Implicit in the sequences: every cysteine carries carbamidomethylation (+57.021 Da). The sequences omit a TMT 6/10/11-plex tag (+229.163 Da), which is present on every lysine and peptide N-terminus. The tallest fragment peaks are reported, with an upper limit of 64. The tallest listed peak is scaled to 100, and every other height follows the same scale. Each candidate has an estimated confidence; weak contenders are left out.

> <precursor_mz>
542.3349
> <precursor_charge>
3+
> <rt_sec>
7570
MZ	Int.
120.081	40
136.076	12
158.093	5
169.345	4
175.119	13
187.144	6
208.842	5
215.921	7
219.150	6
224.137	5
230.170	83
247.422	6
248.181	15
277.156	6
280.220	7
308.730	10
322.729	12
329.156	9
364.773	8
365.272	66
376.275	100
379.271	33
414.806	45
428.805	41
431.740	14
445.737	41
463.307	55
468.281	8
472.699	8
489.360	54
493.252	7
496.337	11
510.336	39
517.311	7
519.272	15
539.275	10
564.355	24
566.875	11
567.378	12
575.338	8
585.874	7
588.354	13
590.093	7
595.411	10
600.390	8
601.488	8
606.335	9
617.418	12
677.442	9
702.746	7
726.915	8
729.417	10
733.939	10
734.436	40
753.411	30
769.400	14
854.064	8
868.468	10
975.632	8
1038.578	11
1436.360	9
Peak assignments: 175.12 (y1), 493.25 (y4), 606.34 (y5), 769.40 (y6), 868.47 (y7), 1038.58 (y9), 322.73 (b2^2), 379.27 (b3^2), 428.81 (b4^2), 510.34 (b5^2), 566.88 (b6^2), 158.09 (y1-17), 329.16 (y3-17), 120.08 (imm F), 136.08 (imm Y), 230.17 (intact tag), 567.38 (b6^2 isotope)
Best candidate: KGIVYIFNGR
Estimated confidence: very high, 99%
Molecular formula: C71[13C]8H127N17[15N]2O17 | Calculated mass: 1623.9866 Da | Precursor error: -2.3 ppm | Matched intensity: 32% | Backbone bonds with an ion: 7 of 9 | From protein: Integrin alpha-V (ITGAV, P06756) | Residues: 400-409 | Protein's organism: Homo sapiens

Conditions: The biological source of the sample is Homo sapiens. Sample details: material: lung tissue; clinical group: never-smoker lung adenocarcinoma without EGFR or ALK alteration; extract: tryptic peptides, high-pH reversed-phase fraction, global proteome; fraction: 12. Enzyme used for proteolysis: trypsin. Fragmentation by HCD; spectra measured on Q Exactive.